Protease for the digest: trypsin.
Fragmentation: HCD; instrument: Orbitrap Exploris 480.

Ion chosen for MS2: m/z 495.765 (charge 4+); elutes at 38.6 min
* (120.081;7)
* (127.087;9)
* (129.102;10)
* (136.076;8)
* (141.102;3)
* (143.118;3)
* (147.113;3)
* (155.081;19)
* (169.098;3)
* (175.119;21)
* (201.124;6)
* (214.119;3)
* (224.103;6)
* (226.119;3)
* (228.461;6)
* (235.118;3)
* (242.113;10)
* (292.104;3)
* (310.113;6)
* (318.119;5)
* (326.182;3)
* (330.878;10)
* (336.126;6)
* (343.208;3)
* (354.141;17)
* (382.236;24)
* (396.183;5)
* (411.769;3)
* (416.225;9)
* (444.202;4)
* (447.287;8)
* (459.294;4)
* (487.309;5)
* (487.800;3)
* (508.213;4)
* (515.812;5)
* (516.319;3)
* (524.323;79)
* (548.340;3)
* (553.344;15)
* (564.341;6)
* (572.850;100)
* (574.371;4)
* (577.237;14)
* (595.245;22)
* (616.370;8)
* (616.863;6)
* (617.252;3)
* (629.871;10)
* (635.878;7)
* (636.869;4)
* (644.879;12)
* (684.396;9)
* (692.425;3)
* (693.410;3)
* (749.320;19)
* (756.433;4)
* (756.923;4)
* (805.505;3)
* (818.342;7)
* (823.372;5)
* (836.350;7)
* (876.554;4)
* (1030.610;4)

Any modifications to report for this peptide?
No, nothing to report.

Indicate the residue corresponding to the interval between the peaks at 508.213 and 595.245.
The step is 87.032; serine (S) has residue mass 87.032 and matches it.

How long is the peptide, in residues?
20 residues long.

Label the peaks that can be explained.
* 175.119 = y1 +R
* 343.208 = y3 +PA
* 553.344 = y5 +PL
* 411.769 = y7++ +LR
* 447.287 = y8++ +A
* 330.878 = y9+++ +P
* 524.323 = y10++ +G
* 572.850 = y11++ +P
* 382.236 = y11+++
* 616.370 = y12++ +S
* 644.879 = y13++ +G
* 693.410 = y14++ +P
* 354.141 = b3 +DTH
* 508.213 = b5 +PG
* 595.245 = b6 +S
* 749.320 = b8 +PG
* 836.350 = b9 +S
* 326.182 = y3-NH3
* 692.425 = y6-NH3
* 805.505 = y7-NH3
* 1030.610 = y10-NH3
* 515.812 = y10-NH3++
* 564.341 = y11-NH3++
* 635.878 = y13-H2O++
* 684.396 = y14-H2O++
* 756.923 = y16-NH3++
* 577.237 = b6-H2O
* 818.342 = b9-H2O
* 127.087 = internal-PG-CO
* 141.102 = internal-PA-CO
* 155.081 = internal-PG
* 169.098 = internal-PA
* 224.103 = internal-PGS-H2O
* 226.119 = internal-GPA
* 235.118 = internal-HP
* 242.113 = internal-PGS

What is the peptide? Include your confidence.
{"DTHPGSPGSPGPALRPLPAR": "99%"}

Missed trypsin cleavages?
No missed sites.

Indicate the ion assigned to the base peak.
m/z 572.850 is assigned as y11++, that is, the last 11 residues (PGPALRPLPAR), charge 2+.

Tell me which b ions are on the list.
b3, b5, b6, b8 and b9.